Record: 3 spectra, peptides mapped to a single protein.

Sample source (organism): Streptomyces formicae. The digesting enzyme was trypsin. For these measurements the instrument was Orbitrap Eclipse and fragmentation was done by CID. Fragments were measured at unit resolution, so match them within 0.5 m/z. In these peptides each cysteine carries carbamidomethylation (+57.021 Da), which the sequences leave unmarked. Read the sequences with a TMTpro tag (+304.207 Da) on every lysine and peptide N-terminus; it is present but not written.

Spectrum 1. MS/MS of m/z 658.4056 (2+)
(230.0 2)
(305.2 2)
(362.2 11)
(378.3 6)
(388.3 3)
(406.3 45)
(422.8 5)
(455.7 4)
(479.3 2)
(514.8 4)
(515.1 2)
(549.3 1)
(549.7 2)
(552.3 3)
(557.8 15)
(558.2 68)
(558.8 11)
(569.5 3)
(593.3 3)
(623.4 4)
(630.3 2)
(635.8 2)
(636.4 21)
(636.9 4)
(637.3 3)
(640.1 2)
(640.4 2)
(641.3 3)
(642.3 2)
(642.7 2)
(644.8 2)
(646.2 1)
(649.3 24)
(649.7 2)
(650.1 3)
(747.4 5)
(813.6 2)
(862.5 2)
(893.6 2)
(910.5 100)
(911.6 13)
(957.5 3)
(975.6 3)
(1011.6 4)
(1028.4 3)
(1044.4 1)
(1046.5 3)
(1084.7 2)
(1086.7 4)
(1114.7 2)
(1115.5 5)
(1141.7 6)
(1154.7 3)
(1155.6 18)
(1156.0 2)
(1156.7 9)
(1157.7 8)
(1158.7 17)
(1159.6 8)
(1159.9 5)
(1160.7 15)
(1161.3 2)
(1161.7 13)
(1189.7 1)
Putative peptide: TPPFPLALR - 0.99
Matched peaks:
378.3	a1
406.3	b1
455.7	y8^2
552.3	y5-NH3
569.5	y5
649.3	parent-H2O^2
747.4	b4
813.6	y7
910.5	y8
911.6	y8 iso1
957.5	b6
1141.7	b8

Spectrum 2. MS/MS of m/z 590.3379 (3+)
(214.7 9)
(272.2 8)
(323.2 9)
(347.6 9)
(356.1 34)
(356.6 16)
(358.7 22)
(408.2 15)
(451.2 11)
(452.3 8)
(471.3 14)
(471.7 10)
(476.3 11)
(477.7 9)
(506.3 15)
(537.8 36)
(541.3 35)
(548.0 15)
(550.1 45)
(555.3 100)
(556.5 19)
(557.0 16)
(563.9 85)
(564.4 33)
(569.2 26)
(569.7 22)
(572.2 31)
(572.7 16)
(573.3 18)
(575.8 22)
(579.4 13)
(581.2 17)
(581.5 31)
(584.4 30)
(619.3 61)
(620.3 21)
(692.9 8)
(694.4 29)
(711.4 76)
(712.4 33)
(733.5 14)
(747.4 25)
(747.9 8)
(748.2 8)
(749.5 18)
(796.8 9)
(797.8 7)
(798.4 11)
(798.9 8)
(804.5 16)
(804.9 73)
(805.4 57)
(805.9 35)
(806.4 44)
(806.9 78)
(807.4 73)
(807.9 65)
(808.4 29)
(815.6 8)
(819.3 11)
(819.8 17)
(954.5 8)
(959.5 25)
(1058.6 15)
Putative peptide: SNLPVSGVPGERPR - 0.99
Matched peaks:
214.7	y3^2
272.2	y2
471.3	b7-H2O^2
477.7	y9^2
506.3	b2
575.8	y11^2
584.4	parent-H2O^3
619.3	b3
620.3	b3 iso1
694.4	y6-NH3
711.4	y6
712.4	y6 iso1
749.5	b12^2
798.4	b5-NH3 or b13^2
815.6	b5
954.5	y9
959.5	b7
1058.6	b8

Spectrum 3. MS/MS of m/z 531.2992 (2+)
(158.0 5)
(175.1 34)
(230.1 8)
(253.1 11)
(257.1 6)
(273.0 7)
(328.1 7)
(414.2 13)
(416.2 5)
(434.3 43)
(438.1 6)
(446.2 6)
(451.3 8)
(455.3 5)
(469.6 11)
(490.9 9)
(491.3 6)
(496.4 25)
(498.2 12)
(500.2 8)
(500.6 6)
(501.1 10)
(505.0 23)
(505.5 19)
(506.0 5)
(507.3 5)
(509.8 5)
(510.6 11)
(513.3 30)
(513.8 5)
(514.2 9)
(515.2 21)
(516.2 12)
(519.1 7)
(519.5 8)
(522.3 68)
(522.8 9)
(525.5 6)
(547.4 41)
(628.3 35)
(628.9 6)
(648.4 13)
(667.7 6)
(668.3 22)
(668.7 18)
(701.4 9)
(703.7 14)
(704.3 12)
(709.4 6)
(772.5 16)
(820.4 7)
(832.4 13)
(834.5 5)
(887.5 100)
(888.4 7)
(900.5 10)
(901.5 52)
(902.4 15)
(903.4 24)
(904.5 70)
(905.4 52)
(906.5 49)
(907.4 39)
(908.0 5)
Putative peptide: ELPGADR - 0.95
Matched peaks:
158.0	y1-NH3
175.1	y1
434.3	b1
498.2	y5-NH3
515.2	y5
519.5	a2
522.3	parent-H2O^2
547.4	b2
628.3	y6
701.4	b4
772.5	b5
887.5	b6
888.4	b6 iso1

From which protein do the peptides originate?
RNA 2',3'-cyclic phosphodiesterase (KY5_3613c, A0A291QAB4).

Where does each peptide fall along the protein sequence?
ELPGADR (26-32), TPPFPLALR (70-78), SNLPVSGVPGERPR (163-176).

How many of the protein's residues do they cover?
Sequence coverage: 30/196 residues, 15%.